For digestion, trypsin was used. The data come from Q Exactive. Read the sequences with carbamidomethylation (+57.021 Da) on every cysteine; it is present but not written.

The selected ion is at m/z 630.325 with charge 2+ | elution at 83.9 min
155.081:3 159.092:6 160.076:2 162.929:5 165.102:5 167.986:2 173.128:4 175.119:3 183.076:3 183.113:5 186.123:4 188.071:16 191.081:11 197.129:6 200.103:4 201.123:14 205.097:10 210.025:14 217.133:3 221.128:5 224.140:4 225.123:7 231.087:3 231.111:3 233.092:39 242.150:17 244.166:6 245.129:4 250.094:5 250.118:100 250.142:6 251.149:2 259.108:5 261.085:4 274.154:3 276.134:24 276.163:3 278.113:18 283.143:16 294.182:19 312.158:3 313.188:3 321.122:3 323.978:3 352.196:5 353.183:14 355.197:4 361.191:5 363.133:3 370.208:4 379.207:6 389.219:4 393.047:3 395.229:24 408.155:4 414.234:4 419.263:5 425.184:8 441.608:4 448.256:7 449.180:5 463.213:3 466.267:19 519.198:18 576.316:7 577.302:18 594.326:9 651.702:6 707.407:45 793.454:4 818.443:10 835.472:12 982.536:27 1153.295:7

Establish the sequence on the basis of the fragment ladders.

The precursor at m/z 630.325 with charge 2+ has a neutral mass of 1258.635 Da.

y ladder, read from the C-terminal end, beginning with water plus a proton (19.018):
y2 294.182: +275.164 = possibly F + K (order not shown)
y3 395.229: +101.047 = T
y4 466.267: +71.038 = A
y5 594.326: +128.059 = Q
y6 707.407: +113.081 = L/I
y7 835.472: +128.065 = Q
y8 982.536: +147.064 = F
From: last y ion; to: whole peptide (MH+); difference: 277.11 = possibly N + Y (order not shown)

Start at 1.007 (a proton) and follow the b series from the N-terminus:
b2 278.113: +277.106 = possibly N + Y (order not shown)
b3 425.184: +147.071 = F

What the steps support is [277.106 Da]FQLQAT[275.164 Da]; they leave the rest open. Mass does not tell L from I, so L stands for either.

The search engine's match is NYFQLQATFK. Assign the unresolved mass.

277.106 Da is NY, whose residues add up to 277.106.
275.164 Da is FK, whose residues add up to 275.163.
Total: 1258.635 Da calculated, 1258.635 Da from the precursor.

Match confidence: very high, 99%
Labelled peaks: y2 (294.182), y3 (395.229), y4 (466.267), y5 (594.326), y6 (707.407), y7 (835.472), y8 (982.536), b2 (278.113), b3 (425.184), y4-H2O (448.256), y5-H2O (576.316), y5-NH3 (577.302), y7-NH3 (818.443), b2-NH3 (261.085), b3-NH3 (408.155), a2 (250.118), internal-QA (200.103), internal-QL (242.150), internal-FQ (276.134), internal-LQA (313.188), internal-QLQ (370.208), internal-FQL (389.219), internal-LQAT (414.234)